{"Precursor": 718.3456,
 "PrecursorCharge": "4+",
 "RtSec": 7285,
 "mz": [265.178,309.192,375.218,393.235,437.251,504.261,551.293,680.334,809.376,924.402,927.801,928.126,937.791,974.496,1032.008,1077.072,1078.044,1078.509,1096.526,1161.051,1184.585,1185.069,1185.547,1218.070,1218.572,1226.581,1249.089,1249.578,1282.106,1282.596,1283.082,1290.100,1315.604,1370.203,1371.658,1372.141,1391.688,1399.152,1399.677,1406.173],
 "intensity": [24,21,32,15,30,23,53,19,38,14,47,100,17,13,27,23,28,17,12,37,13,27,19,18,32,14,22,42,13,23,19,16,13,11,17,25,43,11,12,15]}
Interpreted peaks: 309.192 -> c2, 375.218 -> z3, 437.251 -> c3, 504.261 -> z4, 551.293 -> c4, 680.334 -> c5, 809.376 -> c6, 924.402 -> c7, 974.496 -> z18^2, 1032.008 -> z19^2, 1096.526 -> z20^2, 1161.051 -> z21^2, 1218.070 -> z22^2, 1218.572 -> z22^2 isotope, 1249.089 -> c22^2, 1282.106 -> z23^2
Best hit: KYQNEEDSLGGSLATVC[Carbamidomethyl]DINREMLK
Confidence: 90%
Chemical formula: C119H196N34O44S2; Mass error: -1.8 ppm; Share of listed intensity explained: 41%; Backbone bonds with an ion: 8 of 24; Organism: Mus musculus; Neutral mass: 2869.353 Da; Order not fixed by the main ion series: K1-Y2, S8-R21, M23-K25

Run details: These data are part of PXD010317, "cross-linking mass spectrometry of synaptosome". Material from Mus musculus was analysed. The sample: run type: fraction series; strain: C57BL/6; material: hippocampus; extract: synaptosome fraction; treatment: DSSO cross-linking; fraction: SCX fraction 18. Proteins were proteolysed with trypsin. MS/MS on LTQ Orbitrap Elite, fragmentation by ETD.